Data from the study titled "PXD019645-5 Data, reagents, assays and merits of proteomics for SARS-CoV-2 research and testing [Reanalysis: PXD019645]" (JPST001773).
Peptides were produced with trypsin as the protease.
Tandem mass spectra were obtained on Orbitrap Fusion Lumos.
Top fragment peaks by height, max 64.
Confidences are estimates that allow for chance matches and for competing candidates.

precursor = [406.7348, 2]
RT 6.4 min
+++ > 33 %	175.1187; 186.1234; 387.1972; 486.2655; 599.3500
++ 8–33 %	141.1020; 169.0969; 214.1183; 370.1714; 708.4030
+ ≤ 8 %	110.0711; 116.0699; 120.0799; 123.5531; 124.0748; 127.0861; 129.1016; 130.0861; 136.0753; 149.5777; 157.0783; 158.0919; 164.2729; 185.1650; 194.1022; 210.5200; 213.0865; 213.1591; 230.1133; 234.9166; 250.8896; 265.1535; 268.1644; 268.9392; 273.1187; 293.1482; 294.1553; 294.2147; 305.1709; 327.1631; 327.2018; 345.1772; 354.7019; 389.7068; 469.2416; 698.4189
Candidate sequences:
1. NVLVPDR | 99%
Modified residues: none; Molecular formula: C35H61N11O11; Calculated mass: 811.4552 Da; Bond coverage: 5 of 6; Stretches of unproven order: P5-D6
Peaks accounted for: y1-NH3 at 158.0919 | y1 at 175.1187 | internal-VL-CO at 185.1650 | a2 at 186.1234 | internal-PD at 213.0865 | internal-VL at 213.1591 | b2 at 214.1183 | y2-NH3 at 273.1187 | b3 at 327.2018 | y3-NH3 at 370.1714 | y3 at 387.1972 | y4-NH3 at 469.2416 | y4 at 486.2655 | y5 at 599.3500 | y6 at 698.4189